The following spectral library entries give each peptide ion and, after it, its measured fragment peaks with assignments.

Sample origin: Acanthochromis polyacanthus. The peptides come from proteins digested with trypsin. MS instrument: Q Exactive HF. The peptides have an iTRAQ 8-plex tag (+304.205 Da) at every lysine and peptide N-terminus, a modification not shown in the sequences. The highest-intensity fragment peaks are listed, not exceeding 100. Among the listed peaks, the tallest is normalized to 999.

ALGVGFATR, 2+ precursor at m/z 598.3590
101.070 39
104.053 41
108.966 34
112.087 45 Imm-R-NH3
129.102 34
133.085 67
136.075 67
139.086 233
141.092 131
141.102 161
143.100 358
145.110 242
147.108 229
149.116 169
157.096 67
158.092 113 y1-NH3
159.091 286
159.104 58
160.087 219
161.110 256
162.094 134
163.098 268
165.117 154
166.101 170
175.118 443 y1
201.183 901
203.183 181
205.190 295
212.660 54
219.193 497
221.193 122
223.200 177
259.138 72 y2-NH3
276.165 43 y2
279.133 68
304.225 69
305.210 310 whole tag
330.177 55 y3-NH3
376.245 613 b1
388.244 40
404.277 172
418.295 315
434.249 116
451.317 237
489.327 146 b2
544.410 39
546.344 46 b3
549.332 56
551.296 60 y5
561.760 40
562.770 129
570.755 48
579.758 68
645.416 51 b4
663.373 48
702.438 62 b5
707.385 242 y7
820.470 339 y8
821.483 113
890.487 46
891.503 999
977.521 70
980.510 61
1047.596 59
1051.597 174
1053.583 44
1055.595 57
P(correct): 0.98

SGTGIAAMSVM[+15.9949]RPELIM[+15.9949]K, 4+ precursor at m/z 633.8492
101.071 89
102.055 59 Imm-E
104.053 230 Imm-M
110.071 347
127.086 63
129.102 35
130.068 31
136.076 183
139.086 182
141.092 92
141.103 177
143.081 32
143.100 348
143.118 38
145.098 36
145.110 275
147.108 249
149.116 224
157.096 75
158.081 61
159.103 64
160.088 201
161.110 266
162.095 161
163.098 169
163.110 43
165.117 91
166.102 198
175.118 180
187.089 79
188.110 29
201.183 960
203.183 212
205.190 297
212.716 37
213.086 30
219.079 35
219.193 780
221.194 175
223.200 284
230.189 26
235.119 26
244.085 29
253.079 180
255.085 92
257.092 30
288.202 107
295.165 37
305.210 289 whole tag
323.220 89
360.712 31
374.231 34
376.246 70
388.286 35
392.239 100 b1
396.227 78
404.278 93
415.154 80
418.290 80
431.747 30
436.249 83
442.008 289
449.264 35 b2
450.247 30
451.315 480 y1
460.017 169
475.314 98
476.260 30
483.322 27
501.975 452
519.986 669
522.350 73
532.305 29 b3-H2O
534.351 142 y2-CH4SO
537.996 187
548.357 28
550.310 103 b3
564.401 58
574.382 28
579.366 34
589.322 97 b4-H2O
598.354 174 y2
599.321 27
604.355 90
606.331 75
607.332 999 b4
692.422 125 a5
706.929 29
717.452 51
719.416 37
720.417 509 b5
738.427 86 y10-CH4SO++
770.431 28 y10++
791.455 382 b6
803.942 33
829.413 29
836.433 26
839.466 38
862.491 246 b7
961.613 32
P(correct): 0.85
Other possibilities: SGTGIAAM[+15.9949]SVMRPELIM[+15.9949]K 0.10

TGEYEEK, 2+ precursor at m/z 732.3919
136.076 35 Imm-Y
139.086 145
141.093 153
141.103 88
143.099 334
145.098 35
145.110 317
147.108 345
149.117 151
157.097 29
158.104 29
159.104 147
160.088 655
161.110 162
162.095 166
162.110 31
163.098 211
163.111 37
166.102 120
188.110 34
194.123 26
200.180 29
201.183 999
203.183 437
205.189 261
213.910 29
213.935 27
219.193 628
221.194 218
223.200 169
305.209 191 whole tag
312.680 28
322.234 30
353.161 48
362.230 41
388.243 169
406.256 142 b1
451.316 256 y1
463.278 44 b2
489.263 41
562.352 29 y2-H2O
569.235 44
580.356 86 y2
592.321 246 b3
709.396 31 y3
755.382 100 b4
872.478 38
884.424 128 b5
985.476 34 a6
1013.455 113 b6
1031.477 33
1058.529 87 y6
1141.553 85
1142.576 33
1158.581 40
1159.571 544
1245.598 46
1300.668 39
1317.637 39
1319.670 45
P(correct): 0.99

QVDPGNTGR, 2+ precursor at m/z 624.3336
110.071 11
112.087 28 Imm-R-NH3
122.063 15
139.086 38
141.090 25
141.103 38
143.100 64
145.101 12
145.110 59
147.108 56
149.116 42
157.096 25
158.080 44
158.094 27 y1-NH3
159.104 40
160.087 252
161.110 62
162.094 123
163.098 222
163.111 18
165.117 39
166.101 122
175.118 180 y1
198.122 11
201.183 147
203.183 29
205.190 51
219.193 82
221.194 12
223.201 27
226.118 30
231.124 13
269.125 29 internal PGN
285.155 34
286.153 16
305.211 44 whole tag
306.185 15
307.188 25
314.153 13
316.196 13
322.236 18
333.186 12 y3
362.269 21
364.263 20
370.171 15 internal PGNT
376.247 12
399.206 28
400.208 122
405.269 25 a1
418.218 29
433.269 177 b1
444.216 12
451.314 43
504.336 16 a2
520.352 33
532.340 43 b2
541.272 30
557.277 17
567.253 16
583.295 23 y6-H2O
584.278 44 y6-NH3
601.304 999 y6
615.297 17
630.336 14 b3-NH3
646.362 18
647.363 275 b3
716.332 25 y7
814.414 14
815.403 32 y8
825.378 21
925.450 22
926.438 32
942.467 64
943.458 135
1022.574 12
1025.463 12
1028.484 13
1029.477 21
1099.545 16
1100.567 16
1102.562 14
1103.555 27
1106.555 14
1107.573 16
1209.636 17
P(correct): 0.99

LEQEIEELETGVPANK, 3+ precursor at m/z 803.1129
101.071 15 Imm-Q
102.055 203 Imm-E
110.071 52
129.102 41
130.065 40
136.076 71
139.087 91
141.093 43
141.103 164
143.100 153
145.110 165
147.108 129
149.116 88
157.097 36
159.076 32
159.091 242
159.104 28
161.110 83
162.094 15
165.118 27
169.097 136
175.119 54
195.076 80
197.128 37
201.183 378
203.183 112
205.190 137
212.103 16
213.087 102
215.139 44
219.193 313
221.194 81
223.200 101
225.123 36
231.098 30
241.081 42
243.134 140
259.092 199
270.108 36
283.140 43 internal PAN
305.210 170 whole tag
326.175 78
330.151 19
344.180 16 internal LET
354.164 35 internal EIE-H2O
362.231 16
367.227 127 y4++
372.175 75 internal EIE
387.167 50
388.282 35
402.722 14
404.278 36
418.294 186 b1
420.236 45
450.312 15
451.315 329 y1
459.264 30
473.293 14
498.239 43
499.249 14
501.221 16
515.260 17
522.354 29
523.785 45
547.337 112 b2
550.383 15
565.358 201 y2
588.306 35
629.270 15
636.397 126 y3
645.341 15
664.426 28
675.397 102 b3
715.449 15
716.428 40 y4-NH3
732.447 60
733.448 999 y4
805.445 92
806.434 16
832.513 41 y5
857.382 14
875.516 75
889.536 75 y6
917.523 250 b5
990.583 36 y7
1004.449 41
1046.564 215 b6
1103.515 29
1104.501 13
1110.628 50
1147.613 14 a7
1157.584 27 b7-H2O
1174.607 30
1175.607 470 b7
1231.580 30
1232.563 77
1288.690 88 b8
1417.716 41 b9
1558.776 15 b11-NH3
1575.783 16 b11
P(correct): 0.99

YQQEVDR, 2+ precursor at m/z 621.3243
101.071 38 Imm-Q
102.056 25 Imm-E
112.087 86 Imm-R-NH3
136.076 72 Imm-Y
139.086 77
141.102 69
143.100 132
145.110 130
147.044 86
147.108 116
149.116 99
157.097 28
157.109 18 y1-H2O
158.056 18
158.093 93 y1-NH3
159.104 18
160.088 113
161.110 36
162.094 22
163.098 140
165.117 35
166.101 119
175.119 999 y1
201.183 333
203.184 77
205.191 127
213.107 26
213.128 29
219.194 132
221.194 22
223.201 37
240.098 23
258.107 25
273.119 98 y2-NH3
290.146 63 y2
292.129 22
305.209 77 whole tag
369.138 26
389.216 111 y3
427.265 594
428.857 25
440.278 88 a1
468.274 198 b1
518.256 36 y4
596.331 89 b2
629.289 35 y5-NH3
646.310 84 y5
724.385 36 b3
757.350 98 y6-NH3
774.377 158 y6
853.433 72 b4
936.440 37
937.437 707
1019.451 24
1023.447 88
1067.522 64 b6
1079.529 36
1093.518 80
1095.530 65
1097.552 147
1099.536 28
1101.542 105
P(correct): 0.99